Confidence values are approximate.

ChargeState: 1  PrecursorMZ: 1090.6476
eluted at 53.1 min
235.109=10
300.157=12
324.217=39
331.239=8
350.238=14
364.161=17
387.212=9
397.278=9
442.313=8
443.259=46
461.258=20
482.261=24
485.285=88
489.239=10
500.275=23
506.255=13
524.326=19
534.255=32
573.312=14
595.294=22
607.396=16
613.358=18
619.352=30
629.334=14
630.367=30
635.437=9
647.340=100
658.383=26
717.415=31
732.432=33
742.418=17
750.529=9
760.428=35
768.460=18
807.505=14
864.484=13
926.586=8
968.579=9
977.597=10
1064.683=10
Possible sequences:
1. ILFSEGLIKA	secure
Modified residues: none
Chemical formula: C52H87N11O14
Cleavages seen: 6 of 9
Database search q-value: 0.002
Protein's organism: Homo sapiens
Precursor neutral mass: 1089.640 Da
Order not shown by the fragments: E5-G6, I8-A10
Identified fragments: 331.239 -> y3 +IKA, 630.367 -> y6 +EGL, 717.415 -> y7 +S, 864.484 -> y8 +F, 977.597 -> y9 +L, 461.258 -> b4, 647.340 -> b6 +EG, 760.428 -> b7 +L, 613.358 -> y6-NH3, 629.334 -> b6-H2O, 742.418 -> b7-H2O, 619.352 -> a6, 732.432 -> a7, 300.157 -> internal EGL

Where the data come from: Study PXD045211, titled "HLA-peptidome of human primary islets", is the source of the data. The sample originates from Homo sapiens. Experimental condition: material: pancreatic islets; clinical group: non-diabetic donor; treatment: none (untreated); extract: HLA class I-bound peptides (W6/32 immunoprecipitation). The peptides under study were measured in the absence of a protease digestion step. Measurements were performed with timsTOF SCP as the instrument.